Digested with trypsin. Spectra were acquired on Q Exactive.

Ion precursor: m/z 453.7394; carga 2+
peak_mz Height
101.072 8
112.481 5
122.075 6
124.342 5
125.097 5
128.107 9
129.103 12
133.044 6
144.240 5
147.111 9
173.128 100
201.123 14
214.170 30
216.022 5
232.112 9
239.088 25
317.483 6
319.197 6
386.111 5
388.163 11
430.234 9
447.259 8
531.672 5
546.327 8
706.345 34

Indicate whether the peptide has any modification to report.
Yes, it carries carbamidomethylation on C3.

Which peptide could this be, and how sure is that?
TVC(cam)VQATK
Estimated confidence: very strong, 99%

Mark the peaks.
y1 = 147.11, y3 = 319.20, y4 = 447.26, y5 = 546.33, y6 = 706.35, b2 = 201.12, y1-H2O = 129.10, y4-NH3 = 430.23, a2 = 173.13, int(C(cam)VQ) = 388.16, immonium Q = 101.07, immonium C(cam) = 133.04

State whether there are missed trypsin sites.
No missed cleavages.